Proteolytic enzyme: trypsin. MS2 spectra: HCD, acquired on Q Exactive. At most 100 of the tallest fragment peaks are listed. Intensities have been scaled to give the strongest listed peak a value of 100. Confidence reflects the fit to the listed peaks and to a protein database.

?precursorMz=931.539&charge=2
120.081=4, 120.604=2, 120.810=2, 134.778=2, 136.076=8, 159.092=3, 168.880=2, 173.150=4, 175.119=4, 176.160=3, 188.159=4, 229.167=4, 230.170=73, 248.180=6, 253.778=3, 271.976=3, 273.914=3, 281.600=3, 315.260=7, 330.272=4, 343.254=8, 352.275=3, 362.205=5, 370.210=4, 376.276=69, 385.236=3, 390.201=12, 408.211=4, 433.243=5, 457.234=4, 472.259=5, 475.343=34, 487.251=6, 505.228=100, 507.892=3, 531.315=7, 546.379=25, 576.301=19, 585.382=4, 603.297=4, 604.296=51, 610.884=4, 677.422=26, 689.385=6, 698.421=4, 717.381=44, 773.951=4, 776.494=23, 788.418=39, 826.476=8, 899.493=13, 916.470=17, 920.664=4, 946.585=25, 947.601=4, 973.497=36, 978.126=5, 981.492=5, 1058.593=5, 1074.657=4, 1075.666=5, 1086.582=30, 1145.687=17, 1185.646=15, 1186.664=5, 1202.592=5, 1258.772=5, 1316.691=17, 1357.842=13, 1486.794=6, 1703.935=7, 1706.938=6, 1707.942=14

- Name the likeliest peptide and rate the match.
  [TMT6plex]-C[Carbamidomethyl]DVIAQGIVMAVK[TMT6plex] [confident]

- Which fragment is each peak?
  230.170 → whole tag
362.205 → a1
370.210 → int IAQG
376.276 → y1
390.201 → b1
475.343 → y2
505.228 → b2
546.379 → y3
576.301 → a3
604.296 → b3
677.422 → y4
689.385 → a4
717.381 → b4
776.494 → y5
788.418 → b5
916.470 → b6
973.497 → b7
1058.593 → a8
1074.657 → y8
1075.666 → y8 13C
1086.582 → b8
1145.687 → y9
1185.646 → b9
1258.772 → y10
1316.691 → b10
1357.842 → y11
1486.794 → b12

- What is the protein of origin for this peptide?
  Succinate--CoA ligase [ADP-forming] subunit beta, mitochondrial (SUCLA2, Q9P2R7), residues 384 to 396.